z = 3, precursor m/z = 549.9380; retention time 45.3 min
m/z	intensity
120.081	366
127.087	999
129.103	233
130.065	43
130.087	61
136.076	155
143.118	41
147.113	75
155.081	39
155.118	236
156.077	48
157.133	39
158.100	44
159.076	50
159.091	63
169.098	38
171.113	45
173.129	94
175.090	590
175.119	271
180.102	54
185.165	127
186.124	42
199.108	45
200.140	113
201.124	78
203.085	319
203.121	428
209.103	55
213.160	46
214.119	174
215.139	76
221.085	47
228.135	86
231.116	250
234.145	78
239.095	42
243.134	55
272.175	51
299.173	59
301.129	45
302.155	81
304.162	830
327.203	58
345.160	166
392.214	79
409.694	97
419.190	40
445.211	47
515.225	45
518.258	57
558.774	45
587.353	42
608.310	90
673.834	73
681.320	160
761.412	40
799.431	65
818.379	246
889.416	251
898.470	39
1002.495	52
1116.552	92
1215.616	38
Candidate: AMVMVNIAHYVDER [99%]
Mods: none
Molecular formula: C71H114N20O21S2
Intensity explained: 59%
Backbone bonds with an ion: 12 of 13
Taxon: Mus musculus
Cleavage: one end was not made by the enzyme
Residues the ladder does not order: A1-M2
Peak assignments: y1 at 175.119; y2 at 304.162; y3 at 419.190; y4 at 518.258; y5 at 681.320; y6 at 818.379; y6++ at 409.694; y7 at 889.416; y7++ at 445.211; y8 at 1002.495; y9 at 1116.552; y9++ at 558.774; y10 at 1215.616; y10++ at 608.310; y11++ at 673.834; b2 at 203.085; b3 at 302.155; a2 at 175.090; int VN-CO at 186.124; int NI-CO at 200.140; int MV-CO at 203.121; int AH at 209.103; int VN at 214.119; int NI at 228.135; int MV at 231.116; int NIA at 299.173; int HY at 301.129; int VNI at 327.203; int MVN at 345.160; int HYVD at 515.225; Y immonium at 136.076

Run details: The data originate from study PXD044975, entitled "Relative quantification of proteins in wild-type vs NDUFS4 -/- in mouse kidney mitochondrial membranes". The analysed material came from Mus musculus. Peptides were generated by digestion with trypsin. Acquisition details: instrument Q Exactive HF, fragmentation HCD.